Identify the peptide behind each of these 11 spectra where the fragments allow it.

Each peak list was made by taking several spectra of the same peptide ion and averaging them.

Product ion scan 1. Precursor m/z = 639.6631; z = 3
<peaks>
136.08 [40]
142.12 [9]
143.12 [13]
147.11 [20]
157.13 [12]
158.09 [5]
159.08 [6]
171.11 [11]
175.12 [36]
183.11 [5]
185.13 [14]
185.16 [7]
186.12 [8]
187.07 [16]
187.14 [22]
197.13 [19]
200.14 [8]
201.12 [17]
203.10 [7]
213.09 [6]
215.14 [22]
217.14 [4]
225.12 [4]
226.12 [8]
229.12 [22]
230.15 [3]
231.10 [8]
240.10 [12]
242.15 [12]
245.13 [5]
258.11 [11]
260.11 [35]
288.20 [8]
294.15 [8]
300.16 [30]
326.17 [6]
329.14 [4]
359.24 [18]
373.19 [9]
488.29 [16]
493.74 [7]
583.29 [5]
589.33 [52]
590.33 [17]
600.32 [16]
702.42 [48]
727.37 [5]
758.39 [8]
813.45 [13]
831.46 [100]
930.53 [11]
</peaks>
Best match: MQLNITGN[+0.9840]NVEITEALR
Reliability: 0.50
Other possibilities: MQLNITGNN[+0.9840]VEITEALR (0.45)
Localization is not certain.
Interpreted peaks (best match): y7 831.46 | y5 589.33 | y6 702.42 | y1 175.12 | b2 260.11 | int IT 215.14 | int VE 229.12 | int IT-CO 187.14 | int IT-H2O 197.13 | y3 359.24 | int VE-CO 201.12 | y5 iso1 590.33 | b5 600.32 | y4 488.29 | int AL 185.13 | y7-H2O 813.45 | int AL-CO 157.13 | int QL 242.15 | y8 930.53 | b3 373.19 | int TE 231.10 | b7 758.39 | y2 288.20 | int TE-CO 203.10 | int TG 159.08 | int TE-H2O 213.09 | b5-NH3 583.29 | y1-NH3 158.09 | int N[+0.9840]NV 329.14

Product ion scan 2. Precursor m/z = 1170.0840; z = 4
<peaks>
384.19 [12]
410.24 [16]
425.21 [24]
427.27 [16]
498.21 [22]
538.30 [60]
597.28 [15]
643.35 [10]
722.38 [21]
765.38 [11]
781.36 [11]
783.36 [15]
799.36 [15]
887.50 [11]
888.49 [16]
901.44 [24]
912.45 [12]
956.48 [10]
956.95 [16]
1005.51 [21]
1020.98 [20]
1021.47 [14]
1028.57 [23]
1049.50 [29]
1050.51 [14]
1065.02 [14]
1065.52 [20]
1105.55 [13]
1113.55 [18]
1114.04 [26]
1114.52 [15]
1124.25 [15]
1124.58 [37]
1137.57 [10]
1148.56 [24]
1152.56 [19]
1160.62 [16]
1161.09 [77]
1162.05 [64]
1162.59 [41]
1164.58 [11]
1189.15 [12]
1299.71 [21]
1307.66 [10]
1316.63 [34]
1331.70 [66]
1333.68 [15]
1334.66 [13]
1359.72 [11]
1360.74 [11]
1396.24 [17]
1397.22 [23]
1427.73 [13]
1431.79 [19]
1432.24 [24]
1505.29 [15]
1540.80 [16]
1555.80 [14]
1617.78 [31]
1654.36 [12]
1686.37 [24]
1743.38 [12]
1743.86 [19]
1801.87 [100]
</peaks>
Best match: NSSLQLDYATVN[+0.9840]PYTFAEPTSPHIISAQEGRPIESLVM[+15.9949]SAGLR
Reliability: 0.60
Interpreted peaks: y25++ 1331.70 | y32+++ 1162.59 | y31+++ iso1 1124.58 | y25-CH4SO++ 1299.71 | b32++ 1743.86 | y26++ 1396.24 | y28++ 1505.29 | y31+++ 1124.25 | y29++ 1555.80 | b4-H2O 384.19 | y32++ 1743.38 | y22++ 1189.15 | b6 643.35

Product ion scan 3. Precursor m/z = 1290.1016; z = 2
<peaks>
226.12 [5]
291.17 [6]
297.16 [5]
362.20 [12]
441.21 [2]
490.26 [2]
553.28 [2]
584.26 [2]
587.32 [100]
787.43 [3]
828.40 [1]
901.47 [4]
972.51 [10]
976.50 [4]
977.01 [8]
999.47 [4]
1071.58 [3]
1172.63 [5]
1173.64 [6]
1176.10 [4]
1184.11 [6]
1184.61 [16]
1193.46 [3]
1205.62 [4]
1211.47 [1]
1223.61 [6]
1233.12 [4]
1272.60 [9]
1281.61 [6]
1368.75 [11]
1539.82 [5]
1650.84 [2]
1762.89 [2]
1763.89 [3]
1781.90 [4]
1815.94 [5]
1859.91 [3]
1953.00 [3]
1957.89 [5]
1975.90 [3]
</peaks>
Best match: MS[+79.9663]QTVHFQGN[+0.9840]PVTVANSIPQAGSK
Reliability: 0.65
Other possibilities: MSQT[+79.9663]VHFQGN[+0.9840]PVTVANSIPQAGSK (0.25); MS[+79.9663]QTVHFQ[+0.9840]GNPVTVANSIPQAGSK (0.05)
Localization is not certain.
Interpreted peaks (best match): y6 587.32 | y4 362.20 | y14 1368.75 | y10 972.51 | y19++ 977.01 | y12 iso1 1173.64 | y3 291.17 | int PQ 226.12 | int PQA 297.16 | y12 1172.63 | y18 1815.94 | y9 901.47 | y19 1953.00 | y8 787.43 | y11 1071.58 | int PQAGS 441.21 | y5 490.26 | y17-H2O 1650.84

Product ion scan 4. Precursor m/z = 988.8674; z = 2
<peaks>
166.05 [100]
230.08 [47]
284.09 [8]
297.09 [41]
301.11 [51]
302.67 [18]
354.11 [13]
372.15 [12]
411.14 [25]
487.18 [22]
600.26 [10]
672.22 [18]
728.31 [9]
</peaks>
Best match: NDAADLGAAGGM[+15.9949]GGMGGM[+15.9949]GGMM[+15.9949]
Reliability: 0.50
Other possibilities: NDAADLGAAGGMGGM[+15.9949]GGM[+15.9949]GGMM[+15.9949] (0.35); NDAADLGAAGGM[+15.9949]GGM[+15.9949]GGMGGMM[+15.9949] (0.10)
Localization is not certain.
Interpreted peaks (best match): y1 166.05 | b3 301.11 | b2 230.08 | y2 297.09 | y4 411.14 | b5 487.18 | y7 672.22 | y3 354.11 | b4 372.15 | b6 600.26 | b3-NH3 284.09

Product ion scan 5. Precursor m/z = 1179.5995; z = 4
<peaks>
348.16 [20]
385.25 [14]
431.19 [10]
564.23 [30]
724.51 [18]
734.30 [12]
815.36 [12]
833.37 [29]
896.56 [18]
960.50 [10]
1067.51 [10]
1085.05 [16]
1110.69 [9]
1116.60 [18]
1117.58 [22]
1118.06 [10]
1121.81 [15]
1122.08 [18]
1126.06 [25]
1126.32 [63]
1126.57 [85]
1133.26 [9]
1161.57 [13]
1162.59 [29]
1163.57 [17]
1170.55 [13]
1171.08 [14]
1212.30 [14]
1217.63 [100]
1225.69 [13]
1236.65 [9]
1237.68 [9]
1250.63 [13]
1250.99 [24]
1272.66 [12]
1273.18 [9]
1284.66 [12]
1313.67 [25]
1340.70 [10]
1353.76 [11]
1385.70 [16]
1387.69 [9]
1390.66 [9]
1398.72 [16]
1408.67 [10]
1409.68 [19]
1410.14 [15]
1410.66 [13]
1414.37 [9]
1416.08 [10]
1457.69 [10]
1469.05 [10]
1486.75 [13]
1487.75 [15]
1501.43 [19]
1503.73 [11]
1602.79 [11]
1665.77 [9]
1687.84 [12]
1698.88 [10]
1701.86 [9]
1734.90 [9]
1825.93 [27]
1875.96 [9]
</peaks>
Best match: NVPYSTDSTVPSASASELIDHALQMN[+0.9840]KFEVEKDTIGDIIILPR
Reliability: 0.85
Other possibilities: N[+0.9840]VPYSTDSTVPSASASELIDHALQMNKFEVEKDTIGDIIILPR (0.05)
Localization is not certain.
Cleavages seen: 17 of 42; Order taken from the database: N1-V2, Y4-S5, T6-D7, V10-P11, S12-A13, S14-I19, D20-H21, A22-Q24, M25-E31, T34-I35, G36-D37, L41-R43
Interpreted peaks (best match): y41++++ iso1 1126.57 | y41++++ 1126.32 | int PYSTD 564.23 | y36+++ 1313.67 | y34+++ 1250.99 | int PYS 348.16 | y41+++ 1501.43 | y6 724.51 | y8 896.56 | y19++ 1116.60 | y24++ 1398.72 | y38+++ 1385.70 | y3 385.25 | b11 1161.57 | y11 1225.69 | y35+++ 1284.66 | y22++ 1272.66 | y12 1353.76 | y40+++ 1469.05 | y30++ 1698.88 | y34++ 1875.96 | y10 1110.69

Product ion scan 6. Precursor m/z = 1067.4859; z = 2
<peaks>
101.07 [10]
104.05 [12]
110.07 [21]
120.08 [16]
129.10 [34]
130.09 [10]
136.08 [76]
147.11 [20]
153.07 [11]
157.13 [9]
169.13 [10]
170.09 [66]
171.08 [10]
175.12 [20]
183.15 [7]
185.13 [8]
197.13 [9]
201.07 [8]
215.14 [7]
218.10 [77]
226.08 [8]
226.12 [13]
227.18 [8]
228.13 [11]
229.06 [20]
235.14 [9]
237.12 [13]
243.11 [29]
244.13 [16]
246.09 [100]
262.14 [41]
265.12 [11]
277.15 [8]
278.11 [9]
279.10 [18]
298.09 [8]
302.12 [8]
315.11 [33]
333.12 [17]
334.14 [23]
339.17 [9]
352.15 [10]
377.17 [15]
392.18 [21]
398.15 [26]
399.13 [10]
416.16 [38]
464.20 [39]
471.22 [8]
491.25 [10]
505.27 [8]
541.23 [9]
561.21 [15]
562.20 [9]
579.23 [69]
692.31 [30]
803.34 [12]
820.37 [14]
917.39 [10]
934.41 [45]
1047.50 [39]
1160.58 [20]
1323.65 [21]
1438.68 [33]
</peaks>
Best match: NMSTYVDYIINQIDSDN[+0.9840]K
Reliability: 0.99
Cleavages seen: 14 of 17; Order taken from the database: N1-M2, T4-V6
Interpreted peaks: b2 246.09 | a2 218.10 | immonium Y 136.08 | y5 579.23 | y8 934.41 | y2 262.14 | y9 1047.50 | y4 464.20 | b4-H2O 416.16 | y1-H2O 129.10 | b3-H2O 315.11 | y12 1438.68 | y6 692.31 | int NQ 243.11 | int STY-H2O 334.14 | int DYI 392.18 | y11 1323.65 | y1 147.11 | y10 1160.58 | b2-NH3 229.06 | int DY 279.10 | b3 333.12 | y2-H2O 244.13 | y3 377.17 | y5-H2O 561.21 | y7 820.37 | int TY-CO 237.12 | y7-NH3 803.34 | immonium M 104.05 | int TY 265.12 | int IN 228.13 | y8-NH3 917.39 | immonium Q 101.07 | int STY 352.15 | int VDYI 491.25 | y1-NH3 130.09 | int YVDY 541.23 | y5-NH3 562.20 | int DYII 505.27 | int YI 277.15 | int II 227.18 | int NQID 471.22

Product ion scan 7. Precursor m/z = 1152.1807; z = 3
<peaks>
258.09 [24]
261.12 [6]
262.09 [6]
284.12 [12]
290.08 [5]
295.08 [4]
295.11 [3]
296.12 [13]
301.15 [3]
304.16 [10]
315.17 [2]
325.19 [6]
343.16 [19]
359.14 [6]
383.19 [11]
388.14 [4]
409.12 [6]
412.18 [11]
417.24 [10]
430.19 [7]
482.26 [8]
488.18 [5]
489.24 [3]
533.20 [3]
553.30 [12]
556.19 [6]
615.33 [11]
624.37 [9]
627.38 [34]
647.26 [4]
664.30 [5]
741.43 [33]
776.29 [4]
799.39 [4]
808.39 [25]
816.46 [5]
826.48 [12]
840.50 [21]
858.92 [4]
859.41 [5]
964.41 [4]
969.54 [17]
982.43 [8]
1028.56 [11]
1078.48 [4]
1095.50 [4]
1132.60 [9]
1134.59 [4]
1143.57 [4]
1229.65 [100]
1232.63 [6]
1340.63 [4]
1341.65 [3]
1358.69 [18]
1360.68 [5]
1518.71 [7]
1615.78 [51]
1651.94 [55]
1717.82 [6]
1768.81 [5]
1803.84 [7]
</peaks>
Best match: NDLSYAGNFLN[+0.9840]M[+15.9949]M[+15.9949]FSTPC[+57.0215]EPYEVNPILER
Reliability: 0.99
Cleavages seen: 16 of 28; Order taken from the database: N1-L3, Y5-A6, G7-F9, N11-S15, P17-C18, P25-I26, E28-R29
Interpreted peaks: y10 1229.65 | y13 1615.78 | y5 627.38 | y6 741.43 | y13++ 808.39 | int PC[+57.0215] 258.09 | y7 840.50 | b3 343.16 | y11 1358.69 | y8 969.54 | b4-H2O 412.18 | y10++ 615.33 | y3 417.24 | y2 304.16 | y9 1132.60 | b9 982.43 | b4 430.19 | int PY 261.12 | int TPC[+57.0215] 359.14 | int NPI 325.19 | int C[+57.0215]E-CO 262.09 | y14++ iso1 859.41 | b6 664.30 | int TPC[+57.0215]E 488.18 | int C[+57.0215]E 290.08 | y14++ 858.92 | int PC[+57.0215]EPYE 776.29 | b10 1095.50 | y13-H2O++ 799.39 | b6-NH3 647.26 | b10-NH3 1078.48 | b9-H2O 964.41 | int M[+15.9949]M[+15.9949] 295.08 | int PYEV 489.24 | int M[+15.9949]F 295.11 | a3 315.17

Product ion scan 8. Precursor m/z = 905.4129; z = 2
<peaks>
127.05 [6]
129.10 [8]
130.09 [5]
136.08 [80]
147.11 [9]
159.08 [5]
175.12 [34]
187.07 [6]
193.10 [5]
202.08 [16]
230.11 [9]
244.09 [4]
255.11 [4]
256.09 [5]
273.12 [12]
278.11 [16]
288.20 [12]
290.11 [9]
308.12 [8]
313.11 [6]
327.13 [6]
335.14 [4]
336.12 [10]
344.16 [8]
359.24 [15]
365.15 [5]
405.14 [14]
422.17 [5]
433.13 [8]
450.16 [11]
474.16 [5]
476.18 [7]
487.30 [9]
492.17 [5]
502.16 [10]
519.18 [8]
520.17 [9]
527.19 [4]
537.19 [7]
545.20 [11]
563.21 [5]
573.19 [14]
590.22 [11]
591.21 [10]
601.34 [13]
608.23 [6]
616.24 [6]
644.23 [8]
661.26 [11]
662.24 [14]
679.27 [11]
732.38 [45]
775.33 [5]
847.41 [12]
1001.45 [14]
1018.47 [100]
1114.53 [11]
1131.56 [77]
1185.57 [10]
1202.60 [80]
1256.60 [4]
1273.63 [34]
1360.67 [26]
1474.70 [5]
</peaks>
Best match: N[+0.9840]GYNSAALNGDMNQALR
Reliability: 0.95
Cleavages seen: 13 of 16; Order taken from the database: N1-Y3, N9-G10
Interpreted peaks: y9 1018.47 | immonium Y 136.08 | y11 1202.60 | y10 1131.56 | y6 732.38 | y1 175.12 | y12 1273.63 | y13 1360.67 | int YN 278.11 | int NS 202.08 | y3 359.24 | b7-NH3 662.24 | y9-NH3 1001.45 | y5 601.34 | y2 288.20 | y7 847.41 | int NSA 273.12 | b4 450.16 | b6-H2O 590.22 | b7 679.27 | y10-NH3 1114.53 | b7-H2O 661.26 | b3 336.12 | b6-NH3 591.21 | y11-NH3 1185.57 | int SAA 230.11 | b5-NH3 520.17 | y4 487.30 | a3 308.12 | b4-NH3 433.13 | int NSAA 344.16 | b5-H2O 519.18 | b5 537.19 | b6 608.23 | int SA 159.08 | y14 1474.70 | a4 422.17 | int YNS 365.15 | b8-NH3 775.33 | y12-NH3 1256.60 | int GYN 335.14 | int NSA-H2O 255.11

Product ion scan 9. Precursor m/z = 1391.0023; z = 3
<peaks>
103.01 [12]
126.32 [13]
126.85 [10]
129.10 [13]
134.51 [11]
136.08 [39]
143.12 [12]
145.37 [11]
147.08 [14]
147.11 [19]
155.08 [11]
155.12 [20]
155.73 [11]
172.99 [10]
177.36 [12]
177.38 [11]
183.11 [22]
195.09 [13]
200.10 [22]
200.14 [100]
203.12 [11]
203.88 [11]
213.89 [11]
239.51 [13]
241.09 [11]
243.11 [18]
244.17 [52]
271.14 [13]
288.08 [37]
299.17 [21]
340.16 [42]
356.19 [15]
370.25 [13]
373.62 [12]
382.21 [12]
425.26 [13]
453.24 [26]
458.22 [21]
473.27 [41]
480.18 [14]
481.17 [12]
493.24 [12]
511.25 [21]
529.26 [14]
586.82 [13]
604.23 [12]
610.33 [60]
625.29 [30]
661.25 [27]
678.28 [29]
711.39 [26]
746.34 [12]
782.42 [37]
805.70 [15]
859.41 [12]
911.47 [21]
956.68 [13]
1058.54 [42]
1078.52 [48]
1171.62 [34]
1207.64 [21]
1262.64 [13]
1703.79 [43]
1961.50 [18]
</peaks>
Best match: N[+0.9840]LN[+0.9840]GDYISDALAAQVGGIGIAPGANIGDEC[+57.0215]ALFEATHGTAPK
Reliability: 0.70
Other possibilities: NLN[+0.9840]GDYISDALAAQVGGIGIAPGAN[+0.9840]IGDEC[+57.0215]ALFEATHGTAPK (0.15)
Localization is not certain.
Interpreted peaks (best match): y6 610.33 | y2 244.17 | y21++ 1078.52 | y16 1703.79 | int PGAN 340.16 | y10 1058.54 | y5 473.27 | immonium Y 136.08 | y8 782.42 | int N[+0.9840]GD 288.08 | y11 1171.62 | b6-H2O 661.25 | y7 711.39 | int PGANI 453.24 | y9 911.47 | int AQV 299.17 | y1 147.11 | int GAN 243.11 | y7++ 356.19 | y1-H2O 129.10 | int AAQ 271.14

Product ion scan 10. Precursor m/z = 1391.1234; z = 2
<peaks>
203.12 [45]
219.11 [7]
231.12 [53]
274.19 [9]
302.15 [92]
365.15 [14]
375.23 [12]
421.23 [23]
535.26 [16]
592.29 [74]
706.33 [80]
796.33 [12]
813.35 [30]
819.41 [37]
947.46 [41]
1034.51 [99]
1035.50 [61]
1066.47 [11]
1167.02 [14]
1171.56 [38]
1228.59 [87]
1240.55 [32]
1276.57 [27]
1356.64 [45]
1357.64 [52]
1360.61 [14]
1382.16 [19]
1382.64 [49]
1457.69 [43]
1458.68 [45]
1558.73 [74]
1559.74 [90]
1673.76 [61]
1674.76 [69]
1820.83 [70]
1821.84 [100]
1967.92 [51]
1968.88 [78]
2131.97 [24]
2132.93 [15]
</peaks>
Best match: MVAFSN[+0.9840]YFFDTTQGHSQINGC[+57.0215]TVR
Reliability: 0.85
Other possibilities: MVAFSNYFFDTTQ[+0.9840]GHSQINGC[+57.0215]TVR (0.15)
Localization is not certain.
Cleavages seen: 19 of 23; Order taken from the database: M1-V2, S5-Y7, V23-R24
Interpreted peaks (best match): y16 iso1 1821.84 | y9 1034.51 | b3 302.15 | y14 iso1 1559.74 | y11 1228.59 | y6 706.33 | y5 592.29 | y14 1558.73 | y16 1820.83 | y15 iso1 1674.76 | y9 iso1 1035.50 | y15 1673.76 | b2 231.12 | y12 iso1 1357.64 | y17 1967.92 | y13 iso1 1458.68 | a2 203.12 | y12 1356.64 | y13 1457.69 | y8 947.46 | y10 1171.56 | y7 819.41 | y21++ 1240.55 | y4 535.26 | y20++ 1167.02 | b7-H2O 796.33 | y3 375.23 | y2 274.19 | int AF 219.11

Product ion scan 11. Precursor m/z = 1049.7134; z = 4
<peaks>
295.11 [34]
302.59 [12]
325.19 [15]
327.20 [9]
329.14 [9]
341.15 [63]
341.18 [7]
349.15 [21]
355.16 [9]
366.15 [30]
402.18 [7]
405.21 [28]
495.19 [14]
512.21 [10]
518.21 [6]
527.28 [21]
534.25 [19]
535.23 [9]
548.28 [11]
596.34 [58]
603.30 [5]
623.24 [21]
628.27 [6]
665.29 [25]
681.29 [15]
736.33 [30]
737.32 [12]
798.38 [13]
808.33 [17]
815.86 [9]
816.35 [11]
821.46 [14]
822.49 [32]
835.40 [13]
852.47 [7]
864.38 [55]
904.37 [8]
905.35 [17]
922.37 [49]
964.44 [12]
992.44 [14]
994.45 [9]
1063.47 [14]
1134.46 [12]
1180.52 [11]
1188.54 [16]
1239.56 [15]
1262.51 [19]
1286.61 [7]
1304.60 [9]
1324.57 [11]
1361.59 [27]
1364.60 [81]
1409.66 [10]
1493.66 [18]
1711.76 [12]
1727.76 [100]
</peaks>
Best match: MYAEQGGANPDQVLNMTWN[+0.9840]YAIPHEPSSEEVAMESNGK
Reliability: 0.90
Other possibilities: MYAEQGGANPDQVLN[+0.9840]MTWNYAIPHEPSSEEVAMESNGK (0.05)
Localization is not certain.
Cleavages seen: 21 of 37; Order taken from the database: M1-Y2, G6-A8, P10-D11, L14-T17, W18-I22, P26-S27, S28-E29, S35-K38
Interpreted peaks (best match): y16 1727.76 | y13 1364.60 | int PDQ 341.15 | y16++ 864.38 | b9 922.37 | b2 295.11 | b3 366.15 | y7 736.33 | y4 405.21 | b13 1361.59 | y6 665.29 | b5 623.24 | y5 534.25 | b12 1262.51 | y14 1493.66 | b8 808.33 | b9-NH3 905.35 | y21++ 1188.54 | b4 495.19 | y8 835.40 | y9 964.44 | b11 1134.46 | y15++ iso1 816.35 | y11 1180.52 | int VLN 327.20 | y15++ 815.86 | int AEQ 329.14 | b9-H2O 904.37

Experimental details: Material from Escherichia coli was analysed. Fragmentation: HCD.